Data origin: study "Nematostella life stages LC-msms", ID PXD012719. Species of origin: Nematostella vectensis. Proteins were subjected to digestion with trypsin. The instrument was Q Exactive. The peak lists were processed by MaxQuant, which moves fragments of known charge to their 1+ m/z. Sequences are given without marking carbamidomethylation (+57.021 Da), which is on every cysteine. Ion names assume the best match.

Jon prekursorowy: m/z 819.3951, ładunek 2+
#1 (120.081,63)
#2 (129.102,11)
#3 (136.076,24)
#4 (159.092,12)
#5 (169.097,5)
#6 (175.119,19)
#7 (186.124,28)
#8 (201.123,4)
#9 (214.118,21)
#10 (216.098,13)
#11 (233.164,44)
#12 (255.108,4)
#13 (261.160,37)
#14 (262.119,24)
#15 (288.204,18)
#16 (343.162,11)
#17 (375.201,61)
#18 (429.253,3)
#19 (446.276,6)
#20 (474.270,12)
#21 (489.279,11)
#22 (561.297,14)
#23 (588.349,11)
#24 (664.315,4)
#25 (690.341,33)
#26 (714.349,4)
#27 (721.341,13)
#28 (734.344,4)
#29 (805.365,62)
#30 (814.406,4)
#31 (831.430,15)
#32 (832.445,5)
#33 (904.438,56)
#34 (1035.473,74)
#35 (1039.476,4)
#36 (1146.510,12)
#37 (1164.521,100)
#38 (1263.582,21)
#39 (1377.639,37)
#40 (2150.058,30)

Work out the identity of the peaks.
- immonium F, 120.08
- y1, 175.12
- int. NV-CO, 186.12
- int. NV, 214.12
- a2, 233.16
- b2, 261.16
- int. FN, 262.12
- y2, 288.20
- int. NVE, 343.16
- b3, 375.20
- a4, 446.28
- b4, 474.27
- y5, 561.30
- y6, 690.34
- b6, 734.34
- y7, 805.37
- y8, 904.44
- y9, 1035.47
- b10-H2O, 1146.51
- b10, 1164.52
- y11, 1263.58
- y12, 1377.64

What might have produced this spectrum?
LFNVEMVDESGEIR
ID confidence: firm
Lower-ranked matches: none close